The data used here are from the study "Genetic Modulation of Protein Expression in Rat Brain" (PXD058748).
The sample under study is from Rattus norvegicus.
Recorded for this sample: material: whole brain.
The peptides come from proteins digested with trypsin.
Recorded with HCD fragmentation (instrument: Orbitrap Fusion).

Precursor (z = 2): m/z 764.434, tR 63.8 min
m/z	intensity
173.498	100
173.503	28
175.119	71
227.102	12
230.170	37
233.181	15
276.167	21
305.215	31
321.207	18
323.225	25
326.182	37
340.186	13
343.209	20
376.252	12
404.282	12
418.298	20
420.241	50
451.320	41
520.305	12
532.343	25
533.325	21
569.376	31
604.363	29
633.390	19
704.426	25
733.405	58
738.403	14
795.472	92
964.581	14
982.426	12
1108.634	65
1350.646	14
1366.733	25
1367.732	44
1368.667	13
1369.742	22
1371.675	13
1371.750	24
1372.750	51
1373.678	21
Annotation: y(1) (175.119) | y(3) (343.209) | y(5) (569.376) | y(7) (795.472) | y(10) (1108.634) | b(1) (420.241) | b(2) (533.325) | b(3) (604.363) | b(4) (733.405) | y(3)-17 (326.182) | internal-PEL (340.186) | whole tag (305.215)
Interpretation: (+304.21)-DLAEPELLPAR, probability 90%
Bond coverage: 7 of 10
Organism: Rattus norvegicus